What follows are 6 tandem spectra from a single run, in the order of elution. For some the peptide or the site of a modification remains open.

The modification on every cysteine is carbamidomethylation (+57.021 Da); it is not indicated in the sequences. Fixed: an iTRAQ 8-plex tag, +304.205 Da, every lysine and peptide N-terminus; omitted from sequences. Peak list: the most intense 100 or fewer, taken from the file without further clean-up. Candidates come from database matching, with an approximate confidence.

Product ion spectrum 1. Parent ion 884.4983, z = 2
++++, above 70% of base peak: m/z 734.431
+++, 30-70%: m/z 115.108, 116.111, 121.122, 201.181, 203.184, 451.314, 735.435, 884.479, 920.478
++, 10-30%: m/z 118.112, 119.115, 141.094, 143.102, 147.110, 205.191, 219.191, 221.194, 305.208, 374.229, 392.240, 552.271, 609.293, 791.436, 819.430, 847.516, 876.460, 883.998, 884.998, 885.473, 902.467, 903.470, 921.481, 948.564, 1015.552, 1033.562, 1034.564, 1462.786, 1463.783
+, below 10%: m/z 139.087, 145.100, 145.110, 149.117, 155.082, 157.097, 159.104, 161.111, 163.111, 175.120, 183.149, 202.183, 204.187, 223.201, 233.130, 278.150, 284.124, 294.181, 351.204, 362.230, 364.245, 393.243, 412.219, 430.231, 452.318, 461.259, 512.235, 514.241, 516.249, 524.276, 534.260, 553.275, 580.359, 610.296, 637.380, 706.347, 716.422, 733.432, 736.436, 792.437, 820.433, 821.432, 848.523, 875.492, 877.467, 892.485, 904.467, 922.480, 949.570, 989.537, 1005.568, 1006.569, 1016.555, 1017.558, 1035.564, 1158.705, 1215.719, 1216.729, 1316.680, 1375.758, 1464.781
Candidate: SCGPITLPGEK as its M+1 isotope
Reliability: high
PTMs: only the fixed ones | Formula: C63[13C]14H131N19[15N]2O23S | Monoisotopic mass: 1765.9858 Da | Backbone bonds with an ion: 10 of 10
Peak identities: 734.431 y4, 116.111 reporter ion, 451.314 y1, 115.108 reporter ion, 121.122 reporter ion, 735.435 y4 M+1, 920.478 b6, 883.998 precursor++, 1033.562 b7, 392.240 b1, 609.293 b3, 902.467 b6-H2O, 819.430 b5, 118.112 reporter ion, 119.115 reporter ion, 791.436 a5, 552.271 b2, 1015.552 b7-H2O, 1034.564 b7 M+1, 921.481 b6 M+1, 903.470 b6-H2O M+1, 847.516 y5, 948.564 y6, 820.433 b5 M+1, 524.276 a2, 1005.568 a7, 792.437 a5 M+1, 284.124 internal-PGE, 1016.555 b7-H2O M+1, 534.260 b2-H2O, 610.296 b3 M+1, 637.380 y3, 706.347 b4, 736.436 y4 M+2, 892.485 a6, 922.480 b6 M+2, 1035.564 b7 M+2, 580.359 y2, 452.318 y1 M+1, 904.467 b6-H2O M+2, 848.523 y5 M+1, 1006.569 a7 M+1, 1158.705 y8, 155.082 internal-GP, 1316.680 b10, 1215.719 y9, 949.570 y6 M+1, 393.243 b1 M+1, 821.432 b5 M+2, 1017.558 b7-H2O M+2, 716.422 y4-H2O, 875.492 precursor-NH3++, 553.275 b2 M+1, 1375.758 y10, 1216.729 y9 M+1, 364.245 a1

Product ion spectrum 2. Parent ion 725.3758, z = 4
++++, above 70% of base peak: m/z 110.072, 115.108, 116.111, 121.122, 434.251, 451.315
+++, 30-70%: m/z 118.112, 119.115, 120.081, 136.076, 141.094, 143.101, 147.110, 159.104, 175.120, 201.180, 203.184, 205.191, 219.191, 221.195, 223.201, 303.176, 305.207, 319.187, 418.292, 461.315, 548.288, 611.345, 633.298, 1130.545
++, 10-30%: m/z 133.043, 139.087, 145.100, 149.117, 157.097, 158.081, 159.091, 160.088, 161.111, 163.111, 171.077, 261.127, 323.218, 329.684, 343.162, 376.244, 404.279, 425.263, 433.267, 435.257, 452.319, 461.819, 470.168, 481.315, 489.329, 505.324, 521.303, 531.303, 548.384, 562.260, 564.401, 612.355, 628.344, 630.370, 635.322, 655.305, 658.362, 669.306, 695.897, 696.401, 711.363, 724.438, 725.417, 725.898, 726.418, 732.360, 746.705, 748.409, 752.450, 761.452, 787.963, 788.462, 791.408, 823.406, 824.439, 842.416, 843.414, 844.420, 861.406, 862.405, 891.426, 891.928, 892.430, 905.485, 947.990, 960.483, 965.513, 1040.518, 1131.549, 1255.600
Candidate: ALKPPCDLAM[Oxidation]Q[Deamidated]SVEVAGSDGAR as its M+1 isotope
Reliability: low
Alternative assignments: ALKPPCDLAM[Oxidation]QSVEVAGSDGAR as its M+2 isotope [low]
Either deamidation, or the instrument picked a heavier isotope.
Peak identities, assuming the first: 121.122 reporter ion, 115.108 reporter ion, 116.111 reporter ion, 119.115 reporter ion, 118.112 reporter ion, 461.315 b3++, 175.120 y1, 633.298 y7, 303.176 y3, 695.897 b7++, 562.260 y6, 861.406 y9, 376.244 b1, 133.043 imm. C(cam), 696.401 b7++ M+1, 461.819 b3++ M+1, 732.360 y8, 862.405 y9 M+1, 788.462 b9++ M+1, 752.450 b8++, 787.963 b9++, 489.329 b2, 960.483 y10

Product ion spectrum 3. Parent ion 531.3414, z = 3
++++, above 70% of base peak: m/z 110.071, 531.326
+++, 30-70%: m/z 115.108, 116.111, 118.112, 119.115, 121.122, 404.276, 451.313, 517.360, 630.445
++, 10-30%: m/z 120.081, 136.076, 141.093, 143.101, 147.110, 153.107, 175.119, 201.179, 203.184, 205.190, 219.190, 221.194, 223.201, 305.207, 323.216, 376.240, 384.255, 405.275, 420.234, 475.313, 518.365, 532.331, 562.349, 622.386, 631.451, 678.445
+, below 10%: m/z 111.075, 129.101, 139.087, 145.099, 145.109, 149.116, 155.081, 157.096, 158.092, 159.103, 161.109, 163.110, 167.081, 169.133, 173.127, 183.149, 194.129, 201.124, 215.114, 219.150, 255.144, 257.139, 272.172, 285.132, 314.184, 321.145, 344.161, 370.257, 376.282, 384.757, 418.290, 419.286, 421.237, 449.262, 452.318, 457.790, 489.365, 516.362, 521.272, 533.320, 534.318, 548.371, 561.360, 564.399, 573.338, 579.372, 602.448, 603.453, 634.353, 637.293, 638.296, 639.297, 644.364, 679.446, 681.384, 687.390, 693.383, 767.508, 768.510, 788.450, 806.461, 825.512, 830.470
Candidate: VLLHFVQK
Reliability: high
PTMs: only the fixed ones | Formula: C62[13C]14H126N18[15N]2O16 | Monoisotopic mass: 1591.0071 Da | Backbone bonds with an ion: 7 of 7
Peak identities: 110.071 imm. H, 630.445 b3, 404.276 b1, 119.115 reporter ion, 121.122 reporter ion, 517.360 b2, 118.112 reporter ion, 115.108 reporter ion, 116.111 reporter ion, 451.313 y1, 384.255 b4++, 631.451 b3 M+1, 562.349 y2-NH3, 518.365 b2 M+1, 678.445 y3, 405.275 b1 M+1, 384.757 b4++ M+1, 602.448 a3, 579.372 y2, 452.318 y1 M+1, 825.512 y4, 111.075 imm. H M+1, 767.508 b4, 561.360 y2-H2O, 679.446 y3 M+1, 603.453 a3 M+1, 457.790 b5++, 489.365 a2, 376.282 a1, 768.510 b4 M+1

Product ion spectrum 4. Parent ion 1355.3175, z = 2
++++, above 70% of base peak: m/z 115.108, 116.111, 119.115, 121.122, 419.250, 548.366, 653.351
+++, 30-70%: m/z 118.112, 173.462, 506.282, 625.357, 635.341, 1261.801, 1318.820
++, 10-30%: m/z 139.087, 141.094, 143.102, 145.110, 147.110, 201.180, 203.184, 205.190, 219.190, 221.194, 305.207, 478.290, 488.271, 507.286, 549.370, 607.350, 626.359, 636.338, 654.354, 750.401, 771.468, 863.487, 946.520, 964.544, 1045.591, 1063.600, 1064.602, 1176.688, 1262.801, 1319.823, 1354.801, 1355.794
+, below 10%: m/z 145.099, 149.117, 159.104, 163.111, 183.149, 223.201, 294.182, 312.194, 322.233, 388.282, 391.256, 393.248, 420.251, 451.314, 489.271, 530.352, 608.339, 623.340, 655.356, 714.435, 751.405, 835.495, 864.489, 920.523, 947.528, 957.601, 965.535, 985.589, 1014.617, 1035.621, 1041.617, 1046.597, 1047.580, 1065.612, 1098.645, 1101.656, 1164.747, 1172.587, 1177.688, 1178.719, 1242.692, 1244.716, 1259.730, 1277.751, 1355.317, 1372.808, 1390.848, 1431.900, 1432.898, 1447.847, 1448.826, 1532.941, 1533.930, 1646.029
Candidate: NSFPITVITLGPPSKPK as its M+1 isotope
Reliability: high
PTMs: only the fixed ones | Formula: C105[13C]21H210N29[15N]3O32 | Monoisotopic mass: 2707.6405 Da | Backbone bonds with an ion: 14 of 16
Peak identities: 119.115 reporter ion, 653.351 b3, 121.122 reporter ion, 115.108 reporter ion, 116.111 reporter ion, 548.366 y2, 419.250 b1, 118.112 reporter ion, 506.282 b2, 625.357 a3, 635.341 b3-H2O, 1318.820 y7, 1261.801 y6, 488.271 b2-H2O, 1063.600 b7, 654.354 b3 M+1, 964.544 b6, 863.487 b5, 478.290 a2, 1176.688 b8, 1319.823 y7 M+1, 1045.591 b7-H2O, 626.359 a3 M+1, 636.338 b3-H2O M+1, 549.370 y2 M+1, 1262.801 y6 M+1, 946.520 b6-H2O, 1064.602 b7 M+1, 750.401 b4, 507.286 b2 M+1, 1164.747 y5, 420.251 b1 M+1, 1046.597 b7-H2O M+1, 1532.941 y9, 864.489 b5 M+1, 714.435 internal-PPSK, 1259.730 b9-H2O, 1447.847 b11, 451.314 y1, 530.352 y2-H2O, 835.495 a5, 1646.029 y10, 1177.688 b8 M+1, 1372.808 b10-H2O, 947.528 b6-H2O M+1, 489.271 b2-H2O M+1, 1065.612 b7 M+2, 391.256 a1, 751.405 b4 M+1, 1432.898 y8 M+1, 1431.900 y8, 655.356 b3 M+2

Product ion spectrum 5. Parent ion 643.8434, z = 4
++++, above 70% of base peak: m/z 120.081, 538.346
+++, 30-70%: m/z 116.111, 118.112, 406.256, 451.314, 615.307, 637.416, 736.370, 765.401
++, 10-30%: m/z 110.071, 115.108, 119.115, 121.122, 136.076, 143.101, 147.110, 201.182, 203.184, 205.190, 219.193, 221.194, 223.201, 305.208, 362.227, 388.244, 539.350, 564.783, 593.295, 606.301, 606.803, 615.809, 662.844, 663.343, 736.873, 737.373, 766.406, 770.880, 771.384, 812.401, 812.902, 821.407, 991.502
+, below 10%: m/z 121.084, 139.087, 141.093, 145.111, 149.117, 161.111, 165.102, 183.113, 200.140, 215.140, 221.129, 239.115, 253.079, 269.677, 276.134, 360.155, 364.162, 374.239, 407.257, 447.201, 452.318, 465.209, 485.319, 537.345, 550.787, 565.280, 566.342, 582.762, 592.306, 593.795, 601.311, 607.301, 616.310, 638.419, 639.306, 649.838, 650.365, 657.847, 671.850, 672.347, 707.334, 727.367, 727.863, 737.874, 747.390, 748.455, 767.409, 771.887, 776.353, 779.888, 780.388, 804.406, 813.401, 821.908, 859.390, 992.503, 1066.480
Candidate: TPFDPEHTIESTFQVSK as its M+1 isotope
Reliability: high
PTMs: only the fixed ones | Formula: C102[13C]14H179N27[15N]2O36 | Monoisotopic mass: 2570.3478 Da | Backbone bonds with an ion: 11 of 16
Peak identities: 538.346 y2, 451.314 y1, 765.401 b4, 406.256 b1, 116.111 reporter ion, 736.370 b10++, 615.307 b8++, 118.112 reporter ion, 637.416 y3, 606.301 b8-H2O++, 115.108 reporter ion, 736.873 b10++ M+1, 121.122 reporter ion, 119.115 reporter ion, 615.809 b8++ M+1, 539.350 y2 M+1, 564.783 b7++, 110.071 imm. H, 766.406 b4 M+1, 991.502 b6, 770.880 b11-H2O++, 606.803 b8-H2O++ M+1, 737.373 b10++ M+2, 662.844 b9-H2O++, 663.343 b9-H2O++ M+1, 771.384 b11-H2O++ M+1, 821.407 b12-H2O++, 276.134 internal-FQ, 565.280 b7++ M+1, 616.310 b8++ M+2, 707.334 internal-PEHTIE, 821.908 b12-H2O++ M+1, 748.455 y4-NH3, 452.318 y1 M+1, 360.155 internal-PFD, 638.419 y3 M+1, 771.887 b11-H2O++ M+2, 374.239 y4-H2O++, 407.257 b1 M+1, 779.888 b11++, 992.503 b6 M+1, 672.347 b9++ M+1, 671.850 b9++, 747.390 b4-H2O, 727.367 b10-H2O++, 269.677 y2++, 607.301 b8-H2O++ M+2, 727.863 b10-H2O++ M+1, 465.209 internal-PEHT, 737.874 b10++ M+3, 780.388 b11++ M+1, 364.162 internal-PEH, 767.409 b4 M+2, 239.115 internal-HT, 215.140 internal-TI

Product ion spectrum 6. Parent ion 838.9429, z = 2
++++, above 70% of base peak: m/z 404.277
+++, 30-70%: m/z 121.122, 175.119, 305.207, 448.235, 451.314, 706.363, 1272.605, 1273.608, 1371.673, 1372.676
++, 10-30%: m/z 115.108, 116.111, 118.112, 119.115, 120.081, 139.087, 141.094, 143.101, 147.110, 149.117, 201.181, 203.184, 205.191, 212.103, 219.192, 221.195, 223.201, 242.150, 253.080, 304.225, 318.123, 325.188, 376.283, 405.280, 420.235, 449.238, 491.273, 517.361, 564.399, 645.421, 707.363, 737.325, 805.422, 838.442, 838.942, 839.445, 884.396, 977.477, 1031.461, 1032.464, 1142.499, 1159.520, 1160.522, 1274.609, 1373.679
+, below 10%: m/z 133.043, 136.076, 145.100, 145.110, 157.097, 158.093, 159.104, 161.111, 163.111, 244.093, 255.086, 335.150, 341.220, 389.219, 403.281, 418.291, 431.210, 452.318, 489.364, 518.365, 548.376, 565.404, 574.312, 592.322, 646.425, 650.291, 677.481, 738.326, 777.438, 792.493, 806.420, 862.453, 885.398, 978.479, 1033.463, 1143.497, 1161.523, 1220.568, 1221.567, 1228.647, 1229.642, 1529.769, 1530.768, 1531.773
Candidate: VLQFFSSDICR as its M+1 isotope
Reliability: high
PTMs: only the fixed ones | Formula: C68[13C]7H118N19[15N]O21S | Monoisotopic mass: 1674.8706 Da | Backbone bonds with an ion: 9 of 10
Peak identities: 404.277 b1, 448.235 y3, 121.122 reporter ion, 1272.605 y10, 175.119 y1, 1273.608 y10 M+1, 517.361 b2, 1031.461 y8, 318.123 y2-NH3, 645.421 b3, 376.283 a1, 1159.520 y9, 838.442 precursor++, 838.942 precursor++ M+1, 884.396 y7, 119.115 reporter ion, 1274.609 y10 M+2, 405.280 b1 M+1, 116.111 reporter ion, 449.238 y3 M+1, 737.325 y6, 115.108 reporter ion, 1032.464 y8 M+1, 1160.522 y9 M+1, 118.112 reporter ion, 839.445 precursor++ M+2, 1142.499 y9-NH3, 792.493 b4, 335.150 y2, 885.398 y7 M+1, 1143.497 y9-NH3 M+1, 1228.647 b8, 1161.523 y9 M+2, 646.425 b3 M+1, 650.291 y5, 158.093 y1-NH3, 738.326 y6 M+1, 489.364 a2, 431.210 y3-NH3, 1033.463 y8 M+2, 133.043 imm. C(cam), 389.219 internal-LQF, 518.365 b2 M+1, 1229.642 b8 M+1

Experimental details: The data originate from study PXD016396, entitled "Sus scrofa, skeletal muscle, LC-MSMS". Sample species: Sus scrofa domesticus. Weaned piglets were fed a control diet (1.31% lysine), a lysine-deficient diet (0.83%), or a lysine-deficient diet followed by rescue with the control level, to test whether satellite cells and the mTORC1 pathway mediate lysine-driven muscle growth. Longissimus dorsi muscle from day 28 was analysed by 8-plex iTRAQ proteomics, with the three diet groups multiplexed in each run. The sample: run type: fraction series; strain: Duroc x Landrace x Large White crossbred; material: longissimus dorsi skeletal muscle; multiplexed diets: control (1.31% lysine), lysine deficiency (0.83% lysine), lysine rescue, pooled reference; fraction: 14. The digestion used trypsin. Spectra from Orbitrap Fusion, fragmentation method HCD.